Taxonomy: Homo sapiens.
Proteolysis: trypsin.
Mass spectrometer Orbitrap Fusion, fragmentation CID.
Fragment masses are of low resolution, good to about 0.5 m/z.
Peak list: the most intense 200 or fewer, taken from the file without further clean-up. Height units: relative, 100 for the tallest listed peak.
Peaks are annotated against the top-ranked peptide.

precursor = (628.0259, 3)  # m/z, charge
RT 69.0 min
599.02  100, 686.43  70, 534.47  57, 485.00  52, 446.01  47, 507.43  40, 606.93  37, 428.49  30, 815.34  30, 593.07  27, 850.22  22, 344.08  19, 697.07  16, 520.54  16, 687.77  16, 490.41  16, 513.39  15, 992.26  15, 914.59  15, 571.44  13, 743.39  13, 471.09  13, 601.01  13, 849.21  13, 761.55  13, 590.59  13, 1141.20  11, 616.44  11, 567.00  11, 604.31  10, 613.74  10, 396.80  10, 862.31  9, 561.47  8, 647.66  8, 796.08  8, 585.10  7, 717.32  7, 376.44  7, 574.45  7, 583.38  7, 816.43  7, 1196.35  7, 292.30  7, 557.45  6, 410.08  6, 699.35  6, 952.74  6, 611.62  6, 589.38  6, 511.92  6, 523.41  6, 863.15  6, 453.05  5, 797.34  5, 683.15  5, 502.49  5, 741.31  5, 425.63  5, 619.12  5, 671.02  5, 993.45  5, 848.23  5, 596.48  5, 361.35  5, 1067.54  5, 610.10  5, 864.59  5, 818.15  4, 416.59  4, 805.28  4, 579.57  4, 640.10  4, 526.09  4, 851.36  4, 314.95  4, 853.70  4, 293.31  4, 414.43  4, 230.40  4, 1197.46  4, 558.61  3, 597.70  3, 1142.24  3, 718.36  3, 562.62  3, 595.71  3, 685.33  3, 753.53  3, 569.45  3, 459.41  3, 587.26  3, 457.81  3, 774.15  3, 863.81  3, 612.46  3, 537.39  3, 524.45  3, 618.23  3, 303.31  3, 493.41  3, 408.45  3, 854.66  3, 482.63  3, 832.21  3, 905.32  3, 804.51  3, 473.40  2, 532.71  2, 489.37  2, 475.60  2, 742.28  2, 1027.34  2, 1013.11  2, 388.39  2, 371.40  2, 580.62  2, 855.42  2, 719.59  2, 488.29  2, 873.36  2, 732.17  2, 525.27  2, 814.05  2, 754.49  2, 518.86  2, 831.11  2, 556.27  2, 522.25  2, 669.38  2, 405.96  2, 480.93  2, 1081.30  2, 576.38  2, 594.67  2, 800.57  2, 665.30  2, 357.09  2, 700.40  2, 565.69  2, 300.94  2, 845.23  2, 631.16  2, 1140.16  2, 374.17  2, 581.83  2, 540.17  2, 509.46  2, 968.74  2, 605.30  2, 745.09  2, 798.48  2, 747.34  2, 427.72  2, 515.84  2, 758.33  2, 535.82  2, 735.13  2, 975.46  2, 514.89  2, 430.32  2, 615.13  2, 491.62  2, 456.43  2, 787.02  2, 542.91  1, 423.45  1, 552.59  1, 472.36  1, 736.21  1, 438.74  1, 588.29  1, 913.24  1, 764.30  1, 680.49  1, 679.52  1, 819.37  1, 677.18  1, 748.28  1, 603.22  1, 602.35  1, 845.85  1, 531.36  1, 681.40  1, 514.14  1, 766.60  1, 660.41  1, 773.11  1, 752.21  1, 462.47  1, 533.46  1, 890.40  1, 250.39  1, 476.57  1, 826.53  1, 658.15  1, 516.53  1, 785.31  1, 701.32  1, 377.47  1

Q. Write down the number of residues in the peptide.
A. Residue count: 12.

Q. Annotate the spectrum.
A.
490.41  y2
589.38  y3
686.43  y4
815.34  y5
914.59  y6
604.31  b3
741.31  b4
428.49  b5++
485.00  b6++
1067.54  b7
534.47  b7++
599.02  b8++
697.07  b10++
761.55  y11-H2O++
571.44  y8++ or y3-H2O
605.30  b3 isotope
742.28  b4 isotope
816.43  y5 isotope

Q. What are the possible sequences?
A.
1. (tmt)-LNM(ox)HNLVEPVNK(tmt) - 99%

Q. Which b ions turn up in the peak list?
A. b3, b4, b5, b6, b7, b8 and b10.

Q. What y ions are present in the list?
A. y2, y3, y4, y5 and y6.

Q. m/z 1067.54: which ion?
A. The peak at m/z 1067.54 belongs to b7, i.e. the first 7 residues (LNMHNLV), charge 1+.

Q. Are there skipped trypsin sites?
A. Missed cleavages: none.